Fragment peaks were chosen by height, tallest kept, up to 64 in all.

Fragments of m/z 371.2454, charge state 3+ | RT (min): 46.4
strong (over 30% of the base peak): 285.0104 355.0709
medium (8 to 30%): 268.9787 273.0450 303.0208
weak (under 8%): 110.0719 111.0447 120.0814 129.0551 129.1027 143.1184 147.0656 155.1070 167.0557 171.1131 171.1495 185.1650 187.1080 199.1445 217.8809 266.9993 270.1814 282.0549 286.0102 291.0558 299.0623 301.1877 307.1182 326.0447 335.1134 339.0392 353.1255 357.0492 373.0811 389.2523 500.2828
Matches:
- VAVVLIQK(gg)K | 0.65
- VAVVLIQKK(gg) | 0.25
The site of the modification is ambiguous.
Taxon: Homo sapiens
Observed mass: 1110.714 Da
Fragment ions for the first candidate:
  389.2523 y2+ +K(gg)K
  171.1131 b2+ +VA
  270.1814 b3+ +V
  129.1027 y1-H2O+
  500.2828 y3-NH3+
  143.1184 a2+

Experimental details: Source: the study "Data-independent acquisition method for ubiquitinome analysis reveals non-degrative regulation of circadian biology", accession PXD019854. The specimen is from Homo sapiens. Experimental condition: strain: U2OS; material: cells; treatment: MG132 (proteasome inhibitor); dose: 10 µM; time: 4 h; medium: DMEM with 10% fetal bovine serum; extract: diGly (K-ε-GG) antibody enrichment; fraction: pool P1. Enzyme: trypsin. Instrument = Q Exactive; fragmentation = HCD.